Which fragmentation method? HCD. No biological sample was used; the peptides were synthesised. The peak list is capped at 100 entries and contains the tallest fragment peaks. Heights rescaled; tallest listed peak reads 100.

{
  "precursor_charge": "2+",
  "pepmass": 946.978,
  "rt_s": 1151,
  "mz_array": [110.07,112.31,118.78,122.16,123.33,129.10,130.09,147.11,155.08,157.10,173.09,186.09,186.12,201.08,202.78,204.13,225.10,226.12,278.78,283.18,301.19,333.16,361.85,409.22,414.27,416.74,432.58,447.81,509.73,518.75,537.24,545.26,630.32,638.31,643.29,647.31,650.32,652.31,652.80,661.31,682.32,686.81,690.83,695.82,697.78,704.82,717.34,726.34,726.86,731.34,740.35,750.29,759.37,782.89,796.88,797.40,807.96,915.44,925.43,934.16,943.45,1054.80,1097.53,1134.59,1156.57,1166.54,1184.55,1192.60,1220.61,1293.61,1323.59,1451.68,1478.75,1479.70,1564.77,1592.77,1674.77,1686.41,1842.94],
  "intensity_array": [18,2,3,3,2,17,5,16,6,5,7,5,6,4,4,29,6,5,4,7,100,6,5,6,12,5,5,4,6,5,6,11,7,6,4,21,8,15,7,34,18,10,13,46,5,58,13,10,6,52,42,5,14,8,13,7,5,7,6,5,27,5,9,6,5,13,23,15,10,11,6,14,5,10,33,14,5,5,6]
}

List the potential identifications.
GVTDTREPSPGSHSALPGK (99%)

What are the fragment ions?
immonium H at 110.07, a2 at 129.10, y1-NH3 at 130.09, y1 at 147.11, int PG at 155.08, b2 at 157.10, y2-H2O at 186.12, y2 at 204.13, int SH at 225.10, y3-H2O at 283.18, y3 at 301.19, int HSAL at 409.22, y4 at 414.27, int PGSHSA at 537.24, b6 at 630.32, b13-H2O(2+) at 652.31, b13-NH3(2+) at 652.80, b13(2+) at 661.31, b14-H2O(2+) at 695.82, b14(2+) at 704.82, b15-H2O(2+) at 731.34, b15(2+) at 740.35, b7 at 759.37, b16(2+) at 796.88, b9-H2O at 925.43, b9 at 943.45, b11 at 1097.53, y12 at 1134.59, a12 at 1156.57, b12-H2O at 1166.54, b12 at 1184.55, a15 at 1451.68, b15 at 1479.70, a16 at 1564.77, b16 at 1592.77

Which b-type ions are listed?
b2, b6, b7, b9, b11, b12, b13, b14, b15 and b16.

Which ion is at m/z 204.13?
At m/z 204.13: y2, corresponding to the last 2 residues (GK), charge 1+.

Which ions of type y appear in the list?
y1, y2, y3, y4 and y12.